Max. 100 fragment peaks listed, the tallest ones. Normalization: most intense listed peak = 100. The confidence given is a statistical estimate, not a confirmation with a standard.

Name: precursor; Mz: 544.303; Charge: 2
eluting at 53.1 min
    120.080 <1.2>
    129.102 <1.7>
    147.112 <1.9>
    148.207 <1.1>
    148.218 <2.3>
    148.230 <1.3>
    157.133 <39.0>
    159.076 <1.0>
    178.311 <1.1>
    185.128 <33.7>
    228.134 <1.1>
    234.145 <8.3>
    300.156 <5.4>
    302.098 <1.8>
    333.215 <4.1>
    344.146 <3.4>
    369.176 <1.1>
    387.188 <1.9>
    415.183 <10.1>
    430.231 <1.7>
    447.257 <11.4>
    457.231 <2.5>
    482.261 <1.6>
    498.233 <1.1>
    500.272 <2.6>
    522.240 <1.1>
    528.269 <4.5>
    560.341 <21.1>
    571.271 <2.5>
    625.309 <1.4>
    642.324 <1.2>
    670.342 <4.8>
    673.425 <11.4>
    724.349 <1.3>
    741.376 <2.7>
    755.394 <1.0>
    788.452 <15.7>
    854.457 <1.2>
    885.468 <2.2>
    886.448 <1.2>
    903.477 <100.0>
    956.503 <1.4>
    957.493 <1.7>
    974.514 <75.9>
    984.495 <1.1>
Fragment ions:
y8 903.477
y9 974.514
a2 157.133
b2 185.128
y5 560.341
y7 788.452
y6 673.425
y4 447.257
b4 415.183
y2 234.145
b3 300.156
b5 528.269
y3 333.215
int(DDI) 344.146
a5 500.272
int(DDIL) 457.231
y8-H2O 885.468
a4 387.188
y1 147.112
int(ADD) 302.098
y4-NH3 430.231
y9-NH3 957.493
y1-H2O 129.102
y9-H2O 956.503
y8-NH3 886.448
b8 854.457
int(LN) 228.134
b7 755.394
Assignment: IADDILNVSK
Confidence: almost certain
Molecular formula: C47H82N12O17
Theoretical neutral mass: 1086.5921 Da
Stretches of unproven order: none

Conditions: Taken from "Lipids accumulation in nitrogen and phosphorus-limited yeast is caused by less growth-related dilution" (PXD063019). The study's record names Yarrowia lipolytica and Rhodotorula toruloides. The sample: strain: IFO0880; material: cells; method: label-free data-dependent acquisition, Orbitrap Fusion Lumos. The digest was prepared with trypsin. Fragmentation mode: HCD.